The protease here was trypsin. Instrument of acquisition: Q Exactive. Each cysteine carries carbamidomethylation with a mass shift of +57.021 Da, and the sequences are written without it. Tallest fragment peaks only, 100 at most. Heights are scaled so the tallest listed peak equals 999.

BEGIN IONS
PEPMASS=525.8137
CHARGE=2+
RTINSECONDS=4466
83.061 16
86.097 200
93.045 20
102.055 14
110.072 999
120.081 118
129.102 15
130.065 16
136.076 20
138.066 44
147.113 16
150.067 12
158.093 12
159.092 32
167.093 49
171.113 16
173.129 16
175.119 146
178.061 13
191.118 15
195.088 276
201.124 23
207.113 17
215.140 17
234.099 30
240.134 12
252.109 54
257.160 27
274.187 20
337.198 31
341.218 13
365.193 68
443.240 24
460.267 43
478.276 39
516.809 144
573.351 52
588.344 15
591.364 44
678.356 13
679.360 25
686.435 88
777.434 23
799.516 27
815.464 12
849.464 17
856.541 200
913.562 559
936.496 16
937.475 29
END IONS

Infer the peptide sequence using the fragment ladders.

For the precursor at m/z 525.8137 in charge state 2+, the neutral mass is 1049.613 Da.

y fragments, read from the C-terminus, starting with one water and one proton (19.018):
y1 175.119: +156.101 = R
y2 274.187: +99.068 = V
y3 460.267: +186.080 = W
y4 573.351: +113.084 = L/I
y5 686.435: +113.084 = L/I
y6 799.516: +113.081 = L/I
y7 856.541: +57.025 = G
y8 913.562: +57.021 = G
Difference between MH+ and the last y ion: 137.06 = H

Series: b; read from: N-terminus; start: a proton (1.007):
b2 195.088: +194.081 = tentatively G + H, order unknown
b3 252.109: +57.021 = G
b4 365.193: +113.084 = L/I
b5 478.276: +113.083 = L/I
b6 591.364: +113.088 = L/I
b7 777.434: +186.070 = W
Taking water and the last b ion from MH+ leaves 255.18 = tentatively R + V, order unknown

HGGLLLWVR is the matched peptide, and its calculated mass is 1049.613 Da. The masses do not tell L from I, so that choice is not read from the ladders.

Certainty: 0.99
Peak identities: 86.10 [Imm-L/I], 110.07 [Imm-H], 158.09 [y(1)-NH3], 159.09 [Imm-W], 167.09 [a(2)], 171.11 [internal GL], 175.12 [y(1)], 195.09 [b(2)], 234.10 [b(3)-H2O], 252.11 [b(3)], 257.16 [y(2)-NH3], 274.19 [y(2)], 337.20 [a(4)], 341.22 [internal GGLL], 365.19 [b(4)], 443.24 [y(3)-NH3], 460.27 [y(3)], 478.28 [b(5)], 516.81 [prec-H2O^2], 573.35 [y(4)], 591.36 [b(6)], 686.44 [y(5)], 777.43 [b(7)], 799.52 [y(6)], 856.54 [y(7)], 913.56 [y(8)]